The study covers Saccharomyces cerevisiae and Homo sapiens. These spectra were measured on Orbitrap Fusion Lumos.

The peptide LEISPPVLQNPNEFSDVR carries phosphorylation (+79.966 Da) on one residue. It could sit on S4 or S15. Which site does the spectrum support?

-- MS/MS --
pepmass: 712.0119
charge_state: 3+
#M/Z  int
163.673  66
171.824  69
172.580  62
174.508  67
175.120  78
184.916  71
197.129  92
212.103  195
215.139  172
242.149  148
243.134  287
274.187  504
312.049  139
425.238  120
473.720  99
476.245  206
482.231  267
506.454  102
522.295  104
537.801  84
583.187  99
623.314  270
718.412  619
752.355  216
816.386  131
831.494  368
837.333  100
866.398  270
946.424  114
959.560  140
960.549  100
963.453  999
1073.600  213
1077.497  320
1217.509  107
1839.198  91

The modification is located at S4, i.e. LEIS[Phospho]PPVLQNPNEFSDVR. There is a fit between y5 at 623.314, y8 at 963.453 and y9 at 1077.497 and S4, and none between y5 at 623.314, y8 at 963.453 and y9 at 1077.497 and S15.

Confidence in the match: 99%
Ion assignments:
y1 175.120
y2 274.187
y4 476.245
y5 623.314
y6 752.355
y7 866.398
y8 963.453
y8^2 482.231
y9 1077.497
b2 243.134
b7 816.386
y8-NH3^2 473.720
b4-H3PO4 425.238
b5-H3PO4 522.295
b7-H3PO4 718.412
b8-H3PO4 831.494
b9-H3PO4 959.560
b10-H3PO4 1073.600
a2 215.139
int(PV) 197.129
int(NP) 212.103
int(LQ) 242.149
b9-H3PO4 iso1 960.549